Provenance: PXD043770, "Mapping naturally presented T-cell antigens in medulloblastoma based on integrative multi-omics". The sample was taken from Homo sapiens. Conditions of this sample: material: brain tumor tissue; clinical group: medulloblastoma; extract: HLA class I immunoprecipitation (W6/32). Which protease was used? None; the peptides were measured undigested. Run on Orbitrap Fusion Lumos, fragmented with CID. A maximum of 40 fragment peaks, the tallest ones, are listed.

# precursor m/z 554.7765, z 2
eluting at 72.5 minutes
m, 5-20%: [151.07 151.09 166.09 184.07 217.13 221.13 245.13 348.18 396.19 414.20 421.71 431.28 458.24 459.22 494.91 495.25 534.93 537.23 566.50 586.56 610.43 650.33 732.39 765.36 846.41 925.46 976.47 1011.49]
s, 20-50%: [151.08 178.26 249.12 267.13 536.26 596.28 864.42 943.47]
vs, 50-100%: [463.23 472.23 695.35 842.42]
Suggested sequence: PFVDHVFTF
Confidence: very high, 99%
Theoretical neutral mass: 1107.5389 Da
Precursor mass error: -0.4 ppm
Intensity explained: 73%
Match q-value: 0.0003
From protein: Ribosome biogenesis protein BRX1 homolog (BRIX1, Q8TDN6)
Residues: 200-208
Order not shown by the fragments: none
Fragment annotation: 166.09 [y(1)], 217.13 [a(2)], 245.13 [b(2)], 249.12 [y(2)-H2O], 267.13 [y(2)], 348.18 [b(6)++], 396.19 [y(3)-H2O], 414.20 [y(3)], 421.71 [b(7)++], 459.22 [b(4)], 463.23 [b(8)-H2O++], 472.23 [b(8)++], 495.25 [y(4)-H2O], 596.28 [b(5)], 650.33 [y(5)], 695.35 [b(6)], 765.36 [y(6)], 842.42 [b(7)], 846.41 [y(7)-H2O], 864.42 [y(7)], 925.46 [b(8)-H2O], 943.47 [b(8)], 1011.49 [y(8)]